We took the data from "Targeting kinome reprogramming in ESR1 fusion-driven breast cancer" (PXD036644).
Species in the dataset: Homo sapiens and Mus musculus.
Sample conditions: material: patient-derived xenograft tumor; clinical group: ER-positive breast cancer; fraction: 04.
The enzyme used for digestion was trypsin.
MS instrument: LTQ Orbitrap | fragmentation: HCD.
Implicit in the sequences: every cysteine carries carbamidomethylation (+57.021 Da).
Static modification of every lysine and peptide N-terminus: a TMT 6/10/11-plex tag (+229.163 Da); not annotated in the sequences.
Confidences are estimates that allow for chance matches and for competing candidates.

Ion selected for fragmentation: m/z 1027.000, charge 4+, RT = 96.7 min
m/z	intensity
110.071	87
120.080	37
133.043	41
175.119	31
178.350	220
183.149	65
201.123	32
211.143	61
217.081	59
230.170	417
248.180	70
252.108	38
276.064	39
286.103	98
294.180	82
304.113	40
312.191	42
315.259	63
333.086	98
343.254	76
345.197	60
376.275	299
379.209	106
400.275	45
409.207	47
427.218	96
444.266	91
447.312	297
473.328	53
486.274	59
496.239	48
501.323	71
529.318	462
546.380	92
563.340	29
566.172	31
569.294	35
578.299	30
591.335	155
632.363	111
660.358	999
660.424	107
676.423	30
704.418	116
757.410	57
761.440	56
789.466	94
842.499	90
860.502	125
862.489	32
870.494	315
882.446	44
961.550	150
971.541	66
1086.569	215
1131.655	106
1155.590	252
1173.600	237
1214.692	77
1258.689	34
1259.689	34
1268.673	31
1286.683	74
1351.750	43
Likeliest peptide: IGEMPLTDSILCDGLTDAFHNCHM(+15.99)GITAENVAK (very high)
Chemical formula: C169[13C]8H284N44[15N]2O57S4
Theoretical neutral mass: 4103.9830 Da
Matched intensity: 82%
Bonds covered: 18 of 32
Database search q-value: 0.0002
From protein: Acetyl-CoA acetyltransferase, cytosolic (ACAT2, Q9BWD1)
Location: 137-169
Protein's organism: Homo sapiens
Peak labels: 110.07 (imm(H)), 120.08 (imm(F)), 133.04 (imm(C(cam))), 183.15 (internal PL-CO), 201.12 (internal SI), 211.14 (internal PL), 217.08 (internal TD), 230.17 (cleaved tag), 252.11 (internal HN), 276.06 (internal CD), 286.10 (internal TDS-H2O), 294.18 (internal PLT-H2O), 304.11 (internal TDS), 312.19 (internal PLT), 315.26 (a1), 333.09 (internal CDG), 343.25 (b1), 376.28 (y1), 400.28 (b2), 427.22 (internal PLTD), 447.31 (y2), 501.32 (a3), 529.32 (b3), 546.38 (y3), 632.36 (a4), 660.36 (b4), 660.42 (y4), 757.41 (b5), 789.47 (y5), 842.50 (y6-H2O), 860.50 (y6), 870.49 (b6), 961.55 (y7), 971.54 (b7), 1086.57 (b8), 1131.66 (y9), 1155.59 (b9-H2O), 1173.60 (b9), 1214.69 (y10-CH4SO), 1258.69 (a10), 1259.69 (a10 isotope), 1268.67 (b10-H2O), 1286.68 (b10), 1351.75 (y11-CH4SO)